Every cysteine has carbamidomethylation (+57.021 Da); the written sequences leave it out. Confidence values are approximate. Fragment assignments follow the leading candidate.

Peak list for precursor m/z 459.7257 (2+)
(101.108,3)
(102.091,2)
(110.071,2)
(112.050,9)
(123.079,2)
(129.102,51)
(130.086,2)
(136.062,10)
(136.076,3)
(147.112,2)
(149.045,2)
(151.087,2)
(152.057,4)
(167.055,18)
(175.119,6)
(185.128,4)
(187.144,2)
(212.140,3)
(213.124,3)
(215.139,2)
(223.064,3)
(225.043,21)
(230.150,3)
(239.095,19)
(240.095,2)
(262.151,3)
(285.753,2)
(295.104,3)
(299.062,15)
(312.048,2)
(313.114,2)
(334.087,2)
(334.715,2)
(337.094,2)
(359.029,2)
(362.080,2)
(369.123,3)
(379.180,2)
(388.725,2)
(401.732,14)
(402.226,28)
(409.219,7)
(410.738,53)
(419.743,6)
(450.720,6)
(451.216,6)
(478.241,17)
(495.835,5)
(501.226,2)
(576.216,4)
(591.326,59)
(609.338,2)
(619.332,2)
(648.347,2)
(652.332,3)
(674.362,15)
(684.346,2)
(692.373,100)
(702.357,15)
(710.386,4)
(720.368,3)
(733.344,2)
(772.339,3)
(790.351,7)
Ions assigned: y1 +R at 175.119; y2 +S at 262.151; y3 +F at 409.219; y4 +S[Phospho] at 576.216; y6 +TL at 790.351; b2 +KT at 230.150; y4-H3PO4 at 478.241; y5-H3PO4 at 591.326; y6-H3PO4 at 692.373; y6-H2O at 772.339; b2-H2O at 212.140; b2-NH3 at 213.124; a1 at 101.108; parent-H3PO4(2+) at 410.738; parent-H2O(2+) at 450.720; parent-NH3(2+) at 451.216; int. TL-CO at 187.144; int. TL at 215.139
Match: KTLS[Phospho]FSR
Confidence: near certain
Mods: phosphorylation on S4
Theoretical neutral mass: 917.4372 Da
Error: -0.4 ppm
Intensity explained: 48%
Bond coverage: 6 of 6
Neutral mass: 917.437 Da
Residues the ladder does not order: none

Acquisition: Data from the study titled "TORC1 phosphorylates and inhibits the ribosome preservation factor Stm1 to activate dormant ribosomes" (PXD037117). The study covers Saccharomyces cerevisiae and Homo sapiens. Sample conditions: extract: phosphopeptides (Fe(III)-IMAC enrichment). The spectra were recorded on Orbitrap Fusion Lumos.